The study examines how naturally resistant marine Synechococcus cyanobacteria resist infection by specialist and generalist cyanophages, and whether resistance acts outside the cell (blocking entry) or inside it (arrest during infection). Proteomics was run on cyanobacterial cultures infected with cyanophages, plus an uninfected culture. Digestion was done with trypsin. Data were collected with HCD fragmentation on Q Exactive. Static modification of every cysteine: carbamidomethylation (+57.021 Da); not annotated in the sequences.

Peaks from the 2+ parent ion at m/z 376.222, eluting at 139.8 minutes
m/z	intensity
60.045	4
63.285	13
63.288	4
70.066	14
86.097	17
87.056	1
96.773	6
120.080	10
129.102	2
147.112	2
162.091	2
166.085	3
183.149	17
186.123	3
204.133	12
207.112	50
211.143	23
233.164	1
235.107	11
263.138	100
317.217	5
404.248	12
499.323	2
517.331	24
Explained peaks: 207.112 -> a2; 517.331 -> y5; 86.097 -> imm(L/I); 204.133 -> y2; 404.248 -> y4; 235.107 -> b2; 120.080 -> imm(F); 317.217 -> y3; 60.045 -> a1; 186.123 -> y2-H2O; 129.102 -> y1-H2O; 499.323 -> y5-H2O; 147.112 -> y1
Rank 1: SFLSLGK, probability 0.90
Modified residues: none
Elemental formula: C35H58N8O10
Theoretical neutral mass: 750.4276 Da
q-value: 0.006
Precursor neutral mass: 750.429 Da
Residues the ladder does not order: S1-F2